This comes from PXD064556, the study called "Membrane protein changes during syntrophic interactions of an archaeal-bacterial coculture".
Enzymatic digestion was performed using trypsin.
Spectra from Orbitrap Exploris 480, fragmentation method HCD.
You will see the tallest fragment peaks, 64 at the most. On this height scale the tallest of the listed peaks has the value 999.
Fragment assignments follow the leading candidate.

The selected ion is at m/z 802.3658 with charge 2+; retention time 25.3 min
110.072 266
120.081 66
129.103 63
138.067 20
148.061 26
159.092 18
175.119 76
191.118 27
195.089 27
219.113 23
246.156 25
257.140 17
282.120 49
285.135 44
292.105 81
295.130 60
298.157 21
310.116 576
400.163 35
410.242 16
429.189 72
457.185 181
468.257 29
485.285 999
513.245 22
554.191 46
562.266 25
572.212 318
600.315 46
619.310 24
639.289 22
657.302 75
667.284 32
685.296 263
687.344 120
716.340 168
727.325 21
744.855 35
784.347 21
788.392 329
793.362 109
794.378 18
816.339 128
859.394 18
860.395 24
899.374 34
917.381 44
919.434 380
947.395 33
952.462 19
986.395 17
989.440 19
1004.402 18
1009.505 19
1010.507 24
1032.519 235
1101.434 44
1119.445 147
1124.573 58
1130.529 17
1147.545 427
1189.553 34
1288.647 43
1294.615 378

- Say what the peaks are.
  110.072: H immonium, 120.081: F immonium, 175.119: y1, 195.089: internal GH, 246.156: y2, 257.140: internal HF-CO, 282.120: a3, 285.135: internal HF, 292.105: b3-H2O, 310.116: b3, 400.163: internal HFD, 429.189: a4, 457.185: b4, 468.257: y5-NH3, 485.285: y5, 513.245: internal HFDL, 572.212: b5, 600.315: y6, 657.302: a6, 667.284: b6-H2O, 685.296: b6, 687.344: y7, 716.340: y13(2+), 744.855: y14(2+), 788.392: y8, 793.362: prec-H2O(2+), 816.339: b7, 899.374: b8-H2O, 917.381: b8, 919.434: y9, 1032.519: y10, 1101.434: b10-H2O, 1119.445: b10, 1130.529: y11-NH3, 1147.545: y11, 1294.615: y12

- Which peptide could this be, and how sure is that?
  DGHFDLMTSDPAAAR (prob. 0.99)